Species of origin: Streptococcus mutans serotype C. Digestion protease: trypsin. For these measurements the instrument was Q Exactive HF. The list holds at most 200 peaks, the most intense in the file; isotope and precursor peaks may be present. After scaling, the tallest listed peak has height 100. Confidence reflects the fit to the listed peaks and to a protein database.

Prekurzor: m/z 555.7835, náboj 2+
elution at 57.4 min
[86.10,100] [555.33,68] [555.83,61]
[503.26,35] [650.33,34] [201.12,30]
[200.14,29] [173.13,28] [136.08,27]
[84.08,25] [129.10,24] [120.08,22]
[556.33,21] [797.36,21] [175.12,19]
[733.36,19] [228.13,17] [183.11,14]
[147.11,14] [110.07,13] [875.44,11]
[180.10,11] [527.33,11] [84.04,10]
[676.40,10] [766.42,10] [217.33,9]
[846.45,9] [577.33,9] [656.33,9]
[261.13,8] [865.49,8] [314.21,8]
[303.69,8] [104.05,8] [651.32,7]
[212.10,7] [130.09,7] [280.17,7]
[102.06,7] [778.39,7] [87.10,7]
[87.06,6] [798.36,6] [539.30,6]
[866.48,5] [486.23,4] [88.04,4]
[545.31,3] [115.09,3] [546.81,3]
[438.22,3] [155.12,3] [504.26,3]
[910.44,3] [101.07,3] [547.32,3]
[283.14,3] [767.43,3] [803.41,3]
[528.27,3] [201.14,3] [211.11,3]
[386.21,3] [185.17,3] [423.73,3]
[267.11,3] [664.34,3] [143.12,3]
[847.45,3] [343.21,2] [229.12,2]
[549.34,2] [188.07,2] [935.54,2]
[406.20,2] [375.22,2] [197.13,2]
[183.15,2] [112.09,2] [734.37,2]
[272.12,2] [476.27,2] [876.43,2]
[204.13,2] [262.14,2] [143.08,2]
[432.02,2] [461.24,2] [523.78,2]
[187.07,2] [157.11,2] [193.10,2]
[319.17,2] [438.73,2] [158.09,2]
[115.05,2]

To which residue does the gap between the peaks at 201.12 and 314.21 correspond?
gap=113.09; residue=leucine or isoleucine (L/I); residue mass=113.08

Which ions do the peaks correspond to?
y1 +R at 175.12; y3 +GS at 319.17; y4 +S at 406.20; y5 +P at 503.26; y6 +F at 650.33; y7 +M(ox) at 797.36; y8 +I at 910.44; b2 +SL at 201.12; b3 +I at 314.21; b4 +M(ox) at 461.24; y1-H2O at 157.11; y1-NH3 at 158.09; y5-NH3 at 486.23; y7-CH4SO at 733.36; y8-CH4SO at 846.45; b2-H2O at 183.11; a2 at 173.13; p-CH4SO++ at 523.78; int IM(ox) at 261.13; immonium L/I at 86.10; immonium M at 104.05; immonium R-NH3 at 112.09; immonium F at 120.08; immonium L/I iso1 at 87.10; y5 iso1 at 504.26; y6 iso1 at 651.32; y7 iso1 at 798.36; y8-CH4SO iso1 at 847.45

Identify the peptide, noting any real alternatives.
SLIM(ox)FPSGSR [almost certain]
Likely interfering peptide: KFTSIVLPNSTSIEK (3+, m/z 555.31): y1 at 147.11; y4 at 476.27; b6 at 676.40; y7 at 778.39; y8 at 875.44